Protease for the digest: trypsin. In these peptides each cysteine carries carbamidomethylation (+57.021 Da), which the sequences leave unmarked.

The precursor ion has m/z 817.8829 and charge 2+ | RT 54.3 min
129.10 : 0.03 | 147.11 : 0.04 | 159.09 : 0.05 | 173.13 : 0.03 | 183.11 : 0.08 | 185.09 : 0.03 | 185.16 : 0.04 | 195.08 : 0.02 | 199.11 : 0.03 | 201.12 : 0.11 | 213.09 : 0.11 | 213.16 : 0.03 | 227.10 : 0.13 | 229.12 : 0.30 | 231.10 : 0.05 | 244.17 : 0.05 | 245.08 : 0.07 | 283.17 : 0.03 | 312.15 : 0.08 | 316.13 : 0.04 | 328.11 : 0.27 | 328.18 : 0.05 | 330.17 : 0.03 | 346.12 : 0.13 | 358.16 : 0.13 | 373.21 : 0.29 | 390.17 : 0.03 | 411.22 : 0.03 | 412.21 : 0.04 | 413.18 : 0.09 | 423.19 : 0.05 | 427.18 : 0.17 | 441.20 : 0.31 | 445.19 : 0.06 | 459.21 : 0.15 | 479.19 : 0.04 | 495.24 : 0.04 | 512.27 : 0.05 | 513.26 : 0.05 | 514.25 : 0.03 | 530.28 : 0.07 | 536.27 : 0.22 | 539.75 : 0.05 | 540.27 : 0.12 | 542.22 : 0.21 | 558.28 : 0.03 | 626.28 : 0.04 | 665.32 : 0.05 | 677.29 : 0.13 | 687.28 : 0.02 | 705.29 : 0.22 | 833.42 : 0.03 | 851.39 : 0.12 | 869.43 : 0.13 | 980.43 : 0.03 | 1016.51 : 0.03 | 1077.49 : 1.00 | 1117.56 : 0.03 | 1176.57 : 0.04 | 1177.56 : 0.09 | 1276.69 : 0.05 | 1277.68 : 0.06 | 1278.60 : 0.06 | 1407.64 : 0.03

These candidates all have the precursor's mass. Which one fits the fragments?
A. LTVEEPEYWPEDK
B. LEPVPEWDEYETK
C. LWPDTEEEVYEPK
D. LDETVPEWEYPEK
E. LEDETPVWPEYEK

LDETVPEWEYPEK, option D. Matching the b and y ions to the spectrum gives 1 for A, 2 for B, 4 for C, 12 for D and 4 for E.

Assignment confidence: 0.99
Fragment matches:
129.10 y(1)-H2O
147.11 y(1)
159.09 imm W
199.11 PE-CO internal
201.12 a(2)
213.09 ET-H2O internal
227.10 PE internal
229.12 b(2)
231.10 ET internal
245.08 DE internal
316.13 EW internal
328.11 DET-H2O internal
330.17 a(3)
346.12 DET internal
358.16 b(3)
373.21 y(3)
390.17 EYP internal
413.18 PEW internal
441.20 b(4)-H2O
459.21 b(4)
479.19 WEY internal
530.28 a(5)
536.27 y(4)
540.27 b(5)-H2O
542.22 PEWE internal
558.28 b(5)
665.32 y(5)
705.29 PEWEY internal
851.39 y(6)
980.43 y(7)
1077.49 y(8)
1176.57 y(9)